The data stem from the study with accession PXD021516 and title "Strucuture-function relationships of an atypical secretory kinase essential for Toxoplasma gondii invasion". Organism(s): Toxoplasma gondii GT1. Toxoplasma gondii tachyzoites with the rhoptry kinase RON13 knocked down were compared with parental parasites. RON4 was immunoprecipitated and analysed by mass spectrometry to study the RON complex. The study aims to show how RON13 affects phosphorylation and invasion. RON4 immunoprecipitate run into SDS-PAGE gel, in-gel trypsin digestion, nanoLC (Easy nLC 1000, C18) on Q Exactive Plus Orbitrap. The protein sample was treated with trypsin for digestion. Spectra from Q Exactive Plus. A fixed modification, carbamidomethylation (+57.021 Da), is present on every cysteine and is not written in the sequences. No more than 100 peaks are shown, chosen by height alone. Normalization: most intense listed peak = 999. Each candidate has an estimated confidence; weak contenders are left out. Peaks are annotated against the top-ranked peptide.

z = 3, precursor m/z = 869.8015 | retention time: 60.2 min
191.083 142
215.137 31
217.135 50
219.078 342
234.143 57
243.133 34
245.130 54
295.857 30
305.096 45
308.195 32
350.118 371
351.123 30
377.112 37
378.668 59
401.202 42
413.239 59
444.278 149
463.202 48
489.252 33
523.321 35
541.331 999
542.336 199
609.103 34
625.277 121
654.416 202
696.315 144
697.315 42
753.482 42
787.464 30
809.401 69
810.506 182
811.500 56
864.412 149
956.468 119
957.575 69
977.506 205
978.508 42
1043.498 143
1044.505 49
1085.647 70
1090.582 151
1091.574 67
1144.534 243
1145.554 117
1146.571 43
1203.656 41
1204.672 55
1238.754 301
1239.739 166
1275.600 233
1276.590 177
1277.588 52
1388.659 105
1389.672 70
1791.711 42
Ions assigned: y2 +SK (234.143) | y4 +PL (444.278) | y5 +P (541.331) | y6 +L (654.416) | y7 +V (753.482) | y8 +G (810.506) | y9 +F (957.575) | b8 (864.412) | b9 +I (977.506) | b9^2 (489.252) | b10 +L (1090.582) | b11 +L (1203.656) | y5-H2O (523.321) | int LT (215.137) | int LPP (308.195) | int TCD (377.112) | y5 isotope (542.336) | b9 isotope (978.508)
Possible sequences:
- VDTHPSNIILLTCDAFGVLPPLSK: fairly confident
PTMs: only the fixed ones; Molecular formula: C118H191N29O35S; Calculated mass: 2606.3778 Da; Precursor mass error: +1.9 ppm; Intensity explained: 41%; Source protein: phosphoenolpyruvate carboxykinase (ATP) (TGGT1_289650, A0A125YIU7); Residues: 482-505; Order taken from the database: V1-I8, T12-A15, P21-L22, S23-K24
Likely also present: SMMIMTSFIADTFDK, 2+, precursor 869.40. Ions: b2 (219.078) | b3 (350.118) | b4 (463.202) | y5 (625.277) | y6 (696.315) | y7 (809.401) | y8 (956.468) | y9 (1043.498) | y12 (1388.659)